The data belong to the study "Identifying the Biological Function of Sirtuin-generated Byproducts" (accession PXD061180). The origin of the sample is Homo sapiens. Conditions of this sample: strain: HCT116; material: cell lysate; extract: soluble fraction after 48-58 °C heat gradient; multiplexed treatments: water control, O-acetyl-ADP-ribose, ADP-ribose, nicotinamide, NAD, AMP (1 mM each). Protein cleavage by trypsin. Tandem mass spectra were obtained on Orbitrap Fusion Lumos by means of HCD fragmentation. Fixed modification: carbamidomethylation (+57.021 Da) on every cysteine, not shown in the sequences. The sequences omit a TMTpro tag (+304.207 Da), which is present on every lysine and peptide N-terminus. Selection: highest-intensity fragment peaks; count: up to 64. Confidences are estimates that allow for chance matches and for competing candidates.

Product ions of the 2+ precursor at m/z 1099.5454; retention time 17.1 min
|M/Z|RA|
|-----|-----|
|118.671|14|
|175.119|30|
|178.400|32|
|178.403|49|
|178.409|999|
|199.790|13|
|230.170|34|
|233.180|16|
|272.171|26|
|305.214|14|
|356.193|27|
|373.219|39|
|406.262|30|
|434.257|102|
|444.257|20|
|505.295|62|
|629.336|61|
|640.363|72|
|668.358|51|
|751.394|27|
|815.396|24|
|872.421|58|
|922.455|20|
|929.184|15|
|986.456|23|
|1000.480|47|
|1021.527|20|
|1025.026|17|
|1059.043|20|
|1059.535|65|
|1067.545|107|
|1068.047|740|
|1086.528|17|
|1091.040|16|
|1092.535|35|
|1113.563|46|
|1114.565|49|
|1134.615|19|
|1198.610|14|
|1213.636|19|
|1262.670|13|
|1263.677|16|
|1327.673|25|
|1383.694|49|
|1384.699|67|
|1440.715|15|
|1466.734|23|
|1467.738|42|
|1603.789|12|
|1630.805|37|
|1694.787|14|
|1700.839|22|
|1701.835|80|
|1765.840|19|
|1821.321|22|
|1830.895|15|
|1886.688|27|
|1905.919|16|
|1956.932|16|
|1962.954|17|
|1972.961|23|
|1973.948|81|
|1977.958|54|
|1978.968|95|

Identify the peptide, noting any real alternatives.
EAYM[Oxidation]GNVLQGGEGQAPTR
Estimated confidence: 0.99
Runners-up: n/a

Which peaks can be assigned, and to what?
- y_1+ +R, 175.119
- y_3+ +PT, 373.219
- y_4+ +A, 444.257
- y_6+ +GQ, 629.336
- y_10+, 1000.480
- y_11+ +L, 1113.563
- b_1+ +E, 434.257
- b_2+ +A, 505.295
- b_3+ +Y, 668.358
- b_4+ +M[Oxidation], 815.396
- b_5+ +G, 872.421
- b_6+ +N, 986.456
- b_8+ +VL, 1198.610
- b_10+ +QG, 1383.694
- b_11+ +G, 1440.715
- y_3-NH3+, 356.193
- y_15-CH4SO+, 1466.734
- y_17-CH4SO+, 1700.839
- b_4-CH4SO+, 751.394
- b_6-CH4SO+, 922.455
- b_7-CH4SO+, 1021.527
- b_8-CH4SO+, 1134.615
- b_9-CH4SO+, 1262.670
- a_1+, 406.262
- a_3+, 640.363
- precursor-CH4SO++, 1067.545
- precursor-NH3++, 1091.040
- intact tag, 305.214
- y_11+ M+1, 1114.565
- b_9-CH4SO+ M+1, 1263.677
- b_10+ M+1, 1384.699

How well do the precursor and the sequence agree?
The calculated m/z equals 1099.5452; accordingly, the error equals +0.2 ppm.